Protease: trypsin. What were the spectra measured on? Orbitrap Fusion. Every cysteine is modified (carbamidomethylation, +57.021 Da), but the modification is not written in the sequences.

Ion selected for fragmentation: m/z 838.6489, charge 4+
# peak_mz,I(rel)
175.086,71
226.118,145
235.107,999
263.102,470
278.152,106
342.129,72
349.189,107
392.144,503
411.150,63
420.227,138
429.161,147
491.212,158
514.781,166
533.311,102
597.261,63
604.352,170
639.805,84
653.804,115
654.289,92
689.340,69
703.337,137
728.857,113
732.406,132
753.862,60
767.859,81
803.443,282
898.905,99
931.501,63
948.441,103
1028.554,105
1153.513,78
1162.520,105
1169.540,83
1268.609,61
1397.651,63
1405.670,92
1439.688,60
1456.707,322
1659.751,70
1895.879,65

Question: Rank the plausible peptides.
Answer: DFEVIEGGPDRDITDHVPEDSPQAQALAAMK
Conf.: confident
Alternative assignments: nothing close

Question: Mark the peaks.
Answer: 235.107 a2; 392.144 b3; 263.102 b2; 1456.707 y14; 803.443 y8; 604.352 y6; 514.781 y10^2; 491.212 b4; 429.161 internal-PEDS; 226.118 internal-PQ; 420.227 y4; 732.406 y7; 728.857 y14^2; 349.189 y3; 278.152 y2; 1028.554 y10; 1162.520 b21^2; 948.441 b17^2; 533.311 y5; 898.905 b16^2; 1153.513 b21-H2O^2; 342.129 internal-PED; 1659.751 b15; 1895.879 b17; 931.501 y9; 1439.688 y14-NH3

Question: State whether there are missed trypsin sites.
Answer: 1 in total, after R11.

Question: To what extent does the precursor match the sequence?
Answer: The theoretical value, m/z 838.6504, yields a relative error of -1.8 ppm.

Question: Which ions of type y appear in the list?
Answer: y2, y3, y4, y5, y6, y7, y8, y9, y10 and y14.